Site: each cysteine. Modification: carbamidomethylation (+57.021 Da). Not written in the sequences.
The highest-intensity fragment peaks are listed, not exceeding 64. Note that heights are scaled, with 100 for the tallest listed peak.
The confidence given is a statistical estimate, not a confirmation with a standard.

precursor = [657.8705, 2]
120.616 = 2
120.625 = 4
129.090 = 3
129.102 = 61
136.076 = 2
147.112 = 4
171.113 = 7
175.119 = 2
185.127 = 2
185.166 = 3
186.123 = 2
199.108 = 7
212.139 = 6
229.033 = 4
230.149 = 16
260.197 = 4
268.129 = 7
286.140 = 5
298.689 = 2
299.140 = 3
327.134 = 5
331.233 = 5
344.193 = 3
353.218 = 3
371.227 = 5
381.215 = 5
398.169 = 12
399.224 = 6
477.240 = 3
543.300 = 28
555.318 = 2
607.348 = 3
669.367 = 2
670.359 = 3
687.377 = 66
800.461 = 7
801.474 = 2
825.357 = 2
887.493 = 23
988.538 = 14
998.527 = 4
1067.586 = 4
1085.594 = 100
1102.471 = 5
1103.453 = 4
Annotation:
y1 +R	175.12
y4 +SQS	477.24
y6 +PI	687.38
y6++	344.19
y7 +L	800.46
y8 +S	887.49
y9 +T	988.54
y10 +P	1085.59
y10++	543.30
y11++ +K	607.35
b2 +TK	230.15
y6-H2O	669.37
y10-H2O	1067.59
b2-H2O	212.14
int(PT-CO)	171.11
int(PT)	199.11
int(PTS-H2O)	268.13
int(PTS)	286.14
int(PTSL)	399.22
Proposed sequence: TKPTSLPISQSR
Confidence: 0.99
Competing matches: nothing close
Mods: none; Chemical formula: C56H99N17O19; Error: -2.9 ppm; Share of listed intensity explained: 67%; Bond coverage: 8 of 11; Source protein: Protein piccolo (PCLO, Q9Y6V0); Position in protein: 4337-4348; Species: Homo sapiens; Precursor neutral mass: 1313.726 Da

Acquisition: Derived from Homo sapiens. Sample conditions: material: frontal cortex; clinical group: Alzheimer's disease. Enzymatic digestion was performed using trypsin. Acquisition: HCD on Orbitrap Eclipse.